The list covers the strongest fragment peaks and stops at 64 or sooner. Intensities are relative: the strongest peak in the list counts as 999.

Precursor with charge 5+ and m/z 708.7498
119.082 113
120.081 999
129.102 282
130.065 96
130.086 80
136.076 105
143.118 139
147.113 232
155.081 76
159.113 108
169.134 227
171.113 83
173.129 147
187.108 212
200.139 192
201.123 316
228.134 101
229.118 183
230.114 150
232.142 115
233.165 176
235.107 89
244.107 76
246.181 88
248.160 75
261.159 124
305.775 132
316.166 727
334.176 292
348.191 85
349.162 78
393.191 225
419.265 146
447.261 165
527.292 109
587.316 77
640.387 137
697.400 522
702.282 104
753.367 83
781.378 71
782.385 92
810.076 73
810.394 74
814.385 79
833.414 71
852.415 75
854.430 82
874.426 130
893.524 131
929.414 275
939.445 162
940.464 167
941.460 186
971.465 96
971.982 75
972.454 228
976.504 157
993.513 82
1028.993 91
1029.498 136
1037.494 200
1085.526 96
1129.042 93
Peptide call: FDHTNSLNIAGLSLDFSSKLDNIYSSDKFYK - good
Intensity explained: 30% | Backbone bonds with an ion: 11 of 30 | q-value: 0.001 | Protein match: Apolipoprotein B-100 (APOB, P04114) | Position in protein: 1751-1781 | Protein's organism: Homo sapiens | Precursor neutral mass: 3538.713 Da
Assignments: 120.081 F immonium; 129.102 y1-18; 130.086 y1-17; 136.076 Y immonium; 147.113 y1; 235.107 a2; 702.282 b6; 833.414 y22^3; 854.430 y14^2; 874.426 y7; 929.414 b8; 971.465 y16^2; 1028.993 y17^2; 1029.498 y17^2+i; 1037.494 y8; 1085.526 y18^2; 1129.042 y19^2

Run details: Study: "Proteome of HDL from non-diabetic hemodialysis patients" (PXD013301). Species of origin: Homo sapiens. The protease here was trypsin. For these measurements the instrument was Q Exactive.